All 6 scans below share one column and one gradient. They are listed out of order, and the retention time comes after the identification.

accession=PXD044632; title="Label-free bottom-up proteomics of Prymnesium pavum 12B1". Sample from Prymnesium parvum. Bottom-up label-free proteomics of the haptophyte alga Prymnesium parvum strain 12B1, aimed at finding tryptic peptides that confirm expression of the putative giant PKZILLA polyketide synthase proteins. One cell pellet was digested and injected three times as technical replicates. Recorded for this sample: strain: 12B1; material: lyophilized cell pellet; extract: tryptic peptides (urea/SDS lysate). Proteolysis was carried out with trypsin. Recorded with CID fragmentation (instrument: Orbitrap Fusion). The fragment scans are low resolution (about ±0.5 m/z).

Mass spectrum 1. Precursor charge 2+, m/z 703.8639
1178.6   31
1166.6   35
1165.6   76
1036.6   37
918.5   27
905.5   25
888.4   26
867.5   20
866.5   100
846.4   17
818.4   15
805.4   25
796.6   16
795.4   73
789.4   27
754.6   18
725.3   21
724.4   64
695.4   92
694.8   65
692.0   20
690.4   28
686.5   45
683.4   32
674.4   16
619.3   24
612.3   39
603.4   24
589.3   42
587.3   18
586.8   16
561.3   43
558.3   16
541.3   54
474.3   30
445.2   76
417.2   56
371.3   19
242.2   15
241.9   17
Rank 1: IQEGLAAYSGELR (high)
Peaks accounted for:
417.2  y(3)
474.3  y(4)
561.3  y(5)
724.4  y(6)
795.4  y(7)
866.5  y(8)
1036.6  y(10)
1165.6  y(11)
242.2  b(2)
371.3  b(3)
541.3  b(5)
612.3  b(6)
683.4  b(7)
846.4  b(8)
905.5  a(9)
694.8  parent-H2O++
725.3  y(6) iso1
796.6  y(7) iso1
867.5  y(8) iso1
1166.6  y(11) iso1
RT (min): 76.7

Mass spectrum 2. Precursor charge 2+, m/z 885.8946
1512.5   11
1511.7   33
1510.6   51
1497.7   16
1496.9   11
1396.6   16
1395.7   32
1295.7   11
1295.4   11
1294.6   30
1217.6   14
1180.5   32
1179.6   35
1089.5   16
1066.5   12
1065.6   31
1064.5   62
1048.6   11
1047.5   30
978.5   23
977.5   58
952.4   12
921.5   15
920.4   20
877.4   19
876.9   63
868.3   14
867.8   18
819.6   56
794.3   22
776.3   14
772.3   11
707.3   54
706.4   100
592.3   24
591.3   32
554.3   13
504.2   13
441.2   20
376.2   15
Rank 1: LFDTDDSGTIDSDELK (high)
Peaks accounted for:
504.2  y(4)
591.3  y(5)
706.4  y(6)
819.6  y(7)
920.4  y(8)
977.5  y(9)
1064.5  y(10)
1179.6  y(11)
1294.6  y(12)
1395.7  y(13)
1510.6  y(14)
376.2  b(3)
592.3  b(5)
794.3  b(7)
952.4  b(9)
776.3  b(7)-H2O
1047.5  b(10)-H2O or y(10)-NH3
876.9  parent-H2O++
978.5  y(9) iso1
1396.6  y(13) iso1
RT (min): 82.3

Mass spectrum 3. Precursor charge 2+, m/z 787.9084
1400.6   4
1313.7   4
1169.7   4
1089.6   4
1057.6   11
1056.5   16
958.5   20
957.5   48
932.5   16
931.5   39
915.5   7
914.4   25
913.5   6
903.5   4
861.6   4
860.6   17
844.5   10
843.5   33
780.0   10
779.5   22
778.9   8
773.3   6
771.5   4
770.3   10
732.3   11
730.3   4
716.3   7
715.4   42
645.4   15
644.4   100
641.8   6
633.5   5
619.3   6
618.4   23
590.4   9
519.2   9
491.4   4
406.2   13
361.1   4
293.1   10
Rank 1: YELLVNGAAPGEVSR (high)
Peaks accounted for:
361.1  y(3)
644.4  y(6)
715.4  y(7)
843.5  y(9)
957.5  y(10)
1056.5  y(11)
1169.7  y(12)
641.8  y(13)++
293.1  b(2)
406.2  b(3)
519.2  b(4)
618.4  b(5)
732.3  b(6)
860.6  b(8)
931.5  b(9)
1313.7  b(13)
1400.6  b(14)
771.5  b(7)-H2O
913.5  b(9)-H2O
914.4  b(9)-NH3
491.4  a(4)
590.4  a(5)
903.5  a(9)
778.9  parent-H2O++
619.3  b(5) iso1
645.4  y(6) iso1
716.3  y(7) iso1
844.5  y(9) iso1
861.6  b(8) iso1
915.5  b(9)-NH3 iso1
932.5  b(9) iso1
958.5  y(10) iso1
1057.6  y(11) iso1
RT (min): 78.4

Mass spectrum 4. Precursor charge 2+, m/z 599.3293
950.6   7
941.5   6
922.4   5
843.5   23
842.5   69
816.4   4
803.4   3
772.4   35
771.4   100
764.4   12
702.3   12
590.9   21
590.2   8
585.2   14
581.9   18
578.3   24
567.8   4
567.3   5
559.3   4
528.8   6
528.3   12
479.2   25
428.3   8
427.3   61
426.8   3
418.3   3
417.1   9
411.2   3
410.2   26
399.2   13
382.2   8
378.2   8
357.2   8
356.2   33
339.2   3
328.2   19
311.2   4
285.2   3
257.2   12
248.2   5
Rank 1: AANVAPNAAGITK (high)
Peaks accounted for:
248.2  y(2)
418.3  y(4)
771.4  y(8)
842.5  y(9)
941.5  y(10)
528.3  y(11)++
257.2  b(3)
356.2  b(4)
427.3  b(5)
950.6  b(11)
339.2  b(4)-NH3
410.2  b(5)-NH3
328.2  a(4)
399.2  a(5)
357.2  b(4) iso1
411.2  b(5)-NH3 iso1
428.3  b(5) iso1
772.4  y(8) iso1
843.5  y(9) iso1
RT (min): 37.1

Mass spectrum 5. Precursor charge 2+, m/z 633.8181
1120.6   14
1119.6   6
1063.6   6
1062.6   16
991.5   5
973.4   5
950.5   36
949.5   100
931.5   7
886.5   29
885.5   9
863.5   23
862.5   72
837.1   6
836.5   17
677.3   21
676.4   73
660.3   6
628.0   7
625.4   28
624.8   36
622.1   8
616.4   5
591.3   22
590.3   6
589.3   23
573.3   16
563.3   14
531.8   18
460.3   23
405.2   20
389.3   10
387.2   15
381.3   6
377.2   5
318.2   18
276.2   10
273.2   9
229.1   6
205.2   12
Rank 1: FGLSWSEALEK (high)
Peaks accounted for:
276.2  y(2)
389.3  y(3)
460.3  y(4)
589.3  y(5)
676.4  y(6)
862.5  y(7)
949.5  y(8)
1062.6  y(9)
531.8  y(9)++
1119.6  y(10)
205.2  b(2)
318.2  b(3)
405.2  b(4)
591.3  b(5)
991.5  b(9)
1120.6  b(10)
931.5  y(8)-H2O
387.2  b(4)-H2O
573.3  b(5)-H2O
660.3  b(6)-H2O
973.4  b(9)-H2O
377.2  a(4)
563.3  a(5)
624.8  parent-H2O++
590.3  y(5) iso1
677.3  y(6) iso1
863.5  y(7) iso1
950.5  y(8) iso1
1063.6  y(9) iso1
RT (min): 97.7

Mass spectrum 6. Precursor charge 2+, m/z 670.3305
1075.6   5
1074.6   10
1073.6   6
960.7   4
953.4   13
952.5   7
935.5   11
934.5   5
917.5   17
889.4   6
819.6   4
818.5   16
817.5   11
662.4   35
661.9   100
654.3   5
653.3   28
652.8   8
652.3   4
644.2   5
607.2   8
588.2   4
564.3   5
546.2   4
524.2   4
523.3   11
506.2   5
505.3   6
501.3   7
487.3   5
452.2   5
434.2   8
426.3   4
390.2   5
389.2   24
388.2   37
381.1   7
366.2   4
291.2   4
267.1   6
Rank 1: EHNAAGTASIPSGK (high)
Peaks accounted for:
291.2  y(3)
388.2  y(4)
501.3  y(5)
817.5  y(9)
1073.6  y(12)
267.1  b(2)
381.1  b(3)
452.2  b(4)
523.3  b(5)
952.5  b(10)
434.2  b(4)-H2O
505.3  b(5)-H2O
934.5  b(10)-H2O
935.5  b(10)-NH3
653.3  a(7)
524.2  b(5) iso1
RT (min): 21.3